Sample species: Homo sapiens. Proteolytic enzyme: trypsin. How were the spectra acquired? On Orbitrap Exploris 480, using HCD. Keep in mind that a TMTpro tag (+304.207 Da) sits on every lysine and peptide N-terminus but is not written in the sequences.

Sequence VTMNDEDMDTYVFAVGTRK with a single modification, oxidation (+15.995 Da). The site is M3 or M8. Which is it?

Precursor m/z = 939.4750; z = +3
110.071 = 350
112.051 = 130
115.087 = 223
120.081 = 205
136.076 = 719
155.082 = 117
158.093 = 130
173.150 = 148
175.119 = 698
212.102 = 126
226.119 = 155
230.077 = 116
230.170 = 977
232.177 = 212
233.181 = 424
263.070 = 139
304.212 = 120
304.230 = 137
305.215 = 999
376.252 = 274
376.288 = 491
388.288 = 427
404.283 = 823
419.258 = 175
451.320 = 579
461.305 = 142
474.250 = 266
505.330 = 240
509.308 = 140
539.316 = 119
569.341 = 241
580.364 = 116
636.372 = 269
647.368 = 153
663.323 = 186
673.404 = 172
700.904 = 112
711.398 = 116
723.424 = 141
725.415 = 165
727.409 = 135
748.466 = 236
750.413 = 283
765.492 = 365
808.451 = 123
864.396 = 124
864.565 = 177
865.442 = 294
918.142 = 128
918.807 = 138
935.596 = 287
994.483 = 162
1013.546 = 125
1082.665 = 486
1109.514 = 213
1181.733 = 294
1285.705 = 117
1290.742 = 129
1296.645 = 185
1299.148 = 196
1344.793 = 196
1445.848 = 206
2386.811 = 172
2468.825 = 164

The site is M8, that is, VTMNDEDM[+15.9949]DTYVFAVGTRK. Looking at b3 at 636.372, b4 at 750.413 and b5 at 865.442, the match is with M8, not with M3.

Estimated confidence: 99%
What each peak is: 305.215 [intact tag] | 404.283 [b1] | 136.076 [immonium Y] | 451.320 [y1] | 376.288 [a1] | 1082.665 [y7] | 765.492 [y4] | 865.442 [b5] | 1181.733 [y8] | 935.596 [y6] | 750.413 [b4] | 636.372 [b3] | 505.330 [b2] | 748.466 [y4-NH3] | 1109.514 [b7] | 1445.848 [y10] | 120.081 [immonium F] | 1344.793 [y9] | 864.565 [y5] | 994.483 [b6] | 723.424 [y10++] | 263.070 [DM[+15.9949] internal] | 918.142 [p-CH4SO+++] | 304.212 [y2++] | 230.077 [ND internal]